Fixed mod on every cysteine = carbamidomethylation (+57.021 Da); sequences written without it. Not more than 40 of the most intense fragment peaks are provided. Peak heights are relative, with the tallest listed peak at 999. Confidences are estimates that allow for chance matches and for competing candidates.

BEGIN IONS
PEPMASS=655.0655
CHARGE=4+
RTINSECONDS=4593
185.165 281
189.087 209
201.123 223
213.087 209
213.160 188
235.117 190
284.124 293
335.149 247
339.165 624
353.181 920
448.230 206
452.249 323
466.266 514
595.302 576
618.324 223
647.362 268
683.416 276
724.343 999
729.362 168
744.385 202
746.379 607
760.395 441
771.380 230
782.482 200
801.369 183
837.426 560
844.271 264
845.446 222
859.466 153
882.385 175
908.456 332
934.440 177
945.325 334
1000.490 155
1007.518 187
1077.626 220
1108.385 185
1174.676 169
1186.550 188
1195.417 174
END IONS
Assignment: WDFDNRPHILHGEYIEFICR (high)
Elemental formula: C120H169N33O32S
Precursor mass error: -0.1 ppm
Bond coverage: 7 of 19
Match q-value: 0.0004
Taxon: Homo sapiens
Measured neutral mass: 2616.233 Da
Residues whose order the peaks leave open: W1-H11, G12-E13, C19-R20
What each peak is: y2 = 335.149 | y3 = 448.230 | y4 = 595.302 | y5 = 724.343 | y6 = 837.426 | y7 = 1000.490 | y9 = 1186.550

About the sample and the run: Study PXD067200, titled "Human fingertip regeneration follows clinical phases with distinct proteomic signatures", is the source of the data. The sample was prepared from Homo sapiens. Human fingertip amputations were treated with a silicone finger cap with a reservoir from which wound fluid was collected at regular intervals during regeneration. Wound fluid proteomes were profiled by gel-based LC-MS/MS to characterize four clinically defined regeneration phases (coagulation, hypergranulation, proliferation, epithelialization). Each wound fluid sample was separated on a gel and cut into several regions that were measured separately. Experimental condition: material: wound fluid; clinical group: fingertip amputation wound; treatment: silicone finger cap. Cleavage enzyme: trypsin. Note that the instrument was Q Exactive HF.